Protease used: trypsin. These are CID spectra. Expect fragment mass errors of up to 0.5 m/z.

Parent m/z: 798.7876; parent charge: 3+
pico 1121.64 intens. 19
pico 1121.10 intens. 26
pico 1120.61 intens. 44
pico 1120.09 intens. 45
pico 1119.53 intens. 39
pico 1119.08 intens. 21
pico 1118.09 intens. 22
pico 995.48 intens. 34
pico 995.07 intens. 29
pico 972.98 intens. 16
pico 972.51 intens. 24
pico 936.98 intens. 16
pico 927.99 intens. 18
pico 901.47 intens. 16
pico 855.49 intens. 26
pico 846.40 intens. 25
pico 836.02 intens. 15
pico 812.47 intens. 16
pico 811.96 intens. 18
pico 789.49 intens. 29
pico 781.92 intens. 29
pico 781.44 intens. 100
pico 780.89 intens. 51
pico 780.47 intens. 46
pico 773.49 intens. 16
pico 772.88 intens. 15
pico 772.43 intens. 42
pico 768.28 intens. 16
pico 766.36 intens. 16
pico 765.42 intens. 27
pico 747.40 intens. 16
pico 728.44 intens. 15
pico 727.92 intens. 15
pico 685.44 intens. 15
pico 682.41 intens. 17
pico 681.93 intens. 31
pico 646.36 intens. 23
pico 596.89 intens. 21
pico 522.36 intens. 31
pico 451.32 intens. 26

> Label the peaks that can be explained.
451.32 (y1 +K(tmtpro)); 522.36 (y2 +A); 685.44 (y3 +Y); 772.43 (y4 +S); 901.47 (y5 +E); 995.48 (y13^2+); 596.89 (b6^2+); 646.36 (b7^2+ +V); 681.93 (b8^2+ +A); 747.40 (b9^2+ +M); 811.96 (b10^2+ +E); 855.49 (b11^2+ +S); 936.98 (b12^2+ +Y); 972.51 (b13^2+ +A); 927.99 (b12-H2O^2+)

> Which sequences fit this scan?
(tmtpro)-TPGK(tmtpro)EAVAMESYAK(tmtpro) (99%)

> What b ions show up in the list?
b6, b7, b8, b9, b10, b11, b12 and b13.